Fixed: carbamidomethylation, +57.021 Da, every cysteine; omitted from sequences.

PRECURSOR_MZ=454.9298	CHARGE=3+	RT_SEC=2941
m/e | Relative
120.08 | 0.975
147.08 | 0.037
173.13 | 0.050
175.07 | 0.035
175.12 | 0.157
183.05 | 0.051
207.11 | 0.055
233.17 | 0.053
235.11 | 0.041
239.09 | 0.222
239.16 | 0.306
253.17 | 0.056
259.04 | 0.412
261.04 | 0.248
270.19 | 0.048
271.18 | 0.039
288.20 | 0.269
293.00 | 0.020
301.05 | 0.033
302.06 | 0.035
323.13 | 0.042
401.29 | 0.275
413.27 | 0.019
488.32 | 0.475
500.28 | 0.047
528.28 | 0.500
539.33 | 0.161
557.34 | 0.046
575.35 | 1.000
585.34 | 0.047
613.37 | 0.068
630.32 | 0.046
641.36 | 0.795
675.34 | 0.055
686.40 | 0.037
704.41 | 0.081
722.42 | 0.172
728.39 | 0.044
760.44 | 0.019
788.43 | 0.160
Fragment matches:
575.35 → y5
120.08 → immonium F
641.36 → b5
528.28 → b4
488.32 → y4
401.29 → y3
288.20 → y2
722.42 → y6
788.43 → b6
175.12 → y1
704.41 → y6-H2O
253.17 → b2-NH3
207.11 → int. FS-CO
270.19 → b2
500.28 → a4
557.34 → y5-H2O
235.11 → int. FS
271.18 → y2-NH3
147.08 → int. SS-CO
175.07 → int. SS
760.44 → a6
Sequence: IREQ(deam)LFSSLLR, probability 0.99
Theoretical neutral mass: 1361.7667 Da
Mass error: +0.6 ppm
Explained intensity: 73%
Protein: Antigen peptide transporter 2 (TAP2, Q03519)
Location: 225-235
Neutral mass: 1361.768 Da
Stretches of unproven order: I1-R2, E3-Q4

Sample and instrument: The specimen is from Homo sapiens. Digestion: trypsin. The experiment used HCD for fragmentation.